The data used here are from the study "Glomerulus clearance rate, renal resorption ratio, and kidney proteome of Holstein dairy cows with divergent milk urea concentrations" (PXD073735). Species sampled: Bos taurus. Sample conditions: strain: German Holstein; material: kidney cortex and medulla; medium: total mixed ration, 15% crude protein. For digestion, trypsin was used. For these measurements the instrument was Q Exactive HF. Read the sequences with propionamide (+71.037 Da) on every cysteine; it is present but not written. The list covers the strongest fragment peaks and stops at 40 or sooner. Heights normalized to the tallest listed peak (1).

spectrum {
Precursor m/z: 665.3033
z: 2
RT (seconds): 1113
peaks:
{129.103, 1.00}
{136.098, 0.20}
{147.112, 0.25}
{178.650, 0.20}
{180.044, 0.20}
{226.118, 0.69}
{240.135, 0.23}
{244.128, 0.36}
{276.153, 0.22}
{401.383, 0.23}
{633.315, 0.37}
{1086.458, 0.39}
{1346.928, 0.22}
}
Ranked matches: {"DKSYDNM(ox)ALEK": 0.90}
Mods: oxidation on M7; Calculated mass: 1328.5918 Da; Mass error: +0.2 ppm; Explained intensity: 64%; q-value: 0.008; Taxon: Bos taurus; Residues whose order the peaks leave open: D1-K2, S3-L9
Peaks accounted for: 147.11: y1 +K, 276.15: y2 +E, 1086.46: y9, 244.13: b2 +DK, 129.10: y1-H2O, 226.12: b2-H2O